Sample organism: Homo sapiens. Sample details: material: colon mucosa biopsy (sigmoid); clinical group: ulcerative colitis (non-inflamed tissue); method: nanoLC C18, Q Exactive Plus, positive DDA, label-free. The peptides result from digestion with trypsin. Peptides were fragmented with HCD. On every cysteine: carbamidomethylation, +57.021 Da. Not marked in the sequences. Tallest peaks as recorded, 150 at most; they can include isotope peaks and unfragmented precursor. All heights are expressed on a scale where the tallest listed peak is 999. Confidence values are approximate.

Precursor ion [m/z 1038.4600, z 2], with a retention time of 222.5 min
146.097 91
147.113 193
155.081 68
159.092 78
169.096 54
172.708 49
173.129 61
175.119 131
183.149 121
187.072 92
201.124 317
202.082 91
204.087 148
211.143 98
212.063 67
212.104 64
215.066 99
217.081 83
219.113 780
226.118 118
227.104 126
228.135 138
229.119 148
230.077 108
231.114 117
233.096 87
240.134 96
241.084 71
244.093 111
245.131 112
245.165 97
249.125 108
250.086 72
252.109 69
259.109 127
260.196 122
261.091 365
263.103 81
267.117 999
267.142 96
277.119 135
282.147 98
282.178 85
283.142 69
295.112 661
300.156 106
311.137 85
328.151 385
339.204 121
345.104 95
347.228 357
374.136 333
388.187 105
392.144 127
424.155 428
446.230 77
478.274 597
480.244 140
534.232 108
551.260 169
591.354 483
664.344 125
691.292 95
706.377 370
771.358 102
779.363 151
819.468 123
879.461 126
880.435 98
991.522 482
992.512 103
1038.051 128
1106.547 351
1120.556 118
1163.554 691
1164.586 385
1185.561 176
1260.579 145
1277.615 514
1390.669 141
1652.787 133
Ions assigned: 147.113 y_1 +K | 260.196 y_2 +L | 347.228 y_3 +S | 478.274 y_4 +M | 591.354 y_5 +I | 706.377 y_6 +D | 819.468 y_7 +I | 991.522 y_9 +GD | 1106.547 y_10 +N(deam) | 1163.554 y_11 +G | 1277.615 y_12 +N | 1390.669 y_13 +L | 1652.787 y_15 +FD | 295.112 b_2 +YM | 424.155 b_3 +E | 1260.579 y_12-NH3 | 267.117 a_2 | 173.129 internal-SL-CO | 201.124 internal-SL | 228.135 internal-LN | 229.119 internal-DL | 230.077 internal-GN(deam)G | 233.096 internal-ME-CO | 245.131 internal-IM | 249.125 internal-EF-CO | 259.109 internal-EF-H2O | 261.091 internal-ME | 263.103 internal-FD | 277.119 internal-EF | 345.104 internal-GN(deam)GD | 374.136 internal-EFD-H2O | 392.144 internal-EFD
Candidates:
1. YMEFDLNGN(deam)GDIDIMSLK, probability 90%
Modifications: deamidation on N9
Formula: C90H138N20O32S2
Explained intensity: 59%
Species: Homo sapiens
Precursor neutral mass: 2074.905 Da
Residues whose order the peaks leave open: Y1-M2, F4-D5, G10-D11